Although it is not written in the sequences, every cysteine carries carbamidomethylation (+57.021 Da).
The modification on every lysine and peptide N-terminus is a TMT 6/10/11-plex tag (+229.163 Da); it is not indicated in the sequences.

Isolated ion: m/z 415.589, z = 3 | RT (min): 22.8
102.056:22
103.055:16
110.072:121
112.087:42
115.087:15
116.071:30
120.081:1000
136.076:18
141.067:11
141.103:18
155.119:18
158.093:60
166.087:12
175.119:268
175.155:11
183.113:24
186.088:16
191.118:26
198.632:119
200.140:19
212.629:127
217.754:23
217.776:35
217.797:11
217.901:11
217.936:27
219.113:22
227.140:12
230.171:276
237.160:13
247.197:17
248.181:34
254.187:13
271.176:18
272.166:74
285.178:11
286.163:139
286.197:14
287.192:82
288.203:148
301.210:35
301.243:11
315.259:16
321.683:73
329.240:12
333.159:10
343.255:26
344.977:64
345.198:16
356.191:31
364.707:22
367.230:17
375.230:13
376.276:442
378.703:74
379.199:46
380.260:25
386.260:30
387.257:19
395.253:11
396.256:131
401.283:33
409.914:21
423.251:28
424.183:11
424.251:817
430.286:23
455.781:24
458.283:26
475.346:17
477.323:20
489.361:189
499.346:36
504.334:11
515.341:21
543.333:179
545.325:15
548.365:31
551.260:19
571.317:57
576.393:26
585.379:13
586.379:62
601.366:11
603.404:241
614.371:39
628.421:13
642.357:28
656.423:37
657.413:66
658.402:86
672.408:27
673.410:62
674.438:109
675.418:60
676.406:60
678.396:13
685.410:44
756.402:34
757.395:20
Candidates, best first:
#1 GHFANLK (99%)
Mods: only the fixed ones; Theoretical neutral mass: 1243.7443 Da; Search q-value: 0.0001
Annotation: imm(H) (110.072), imm(F) (120.081), int. AN-CO (158.093), int. AN (186.088), int. FA-CO (191.118), b2++ (212.629), int. FA (219.113), tag ion (230.171), b3++ (286.163), b1 (287.192), b4++ (321.683), int. FAN (333.159), y1 (376.276), b5++ (378.703), a2 (396.256), p-NH3+++ (409.914), b2 (424.251), y2 (489.361), b3 (571.317), y3-NH3 (586.379), y3 (603.404), b4 (642.357), y4-NH3 (657.413), y4 (674.438), b5 (756.402)

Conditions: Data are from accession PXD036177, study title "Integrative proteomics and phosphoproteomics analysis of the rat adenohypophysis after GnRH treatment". Source organism: Rattus norvegicus. Conditions of this sample: material: adenohypophysis; multiplexed conditions: negative control and GnRH (gonadorelin) treated. Proteolysis was carried out with trypsin. Instrument: Q Exactive HF (fragmentation by HCD).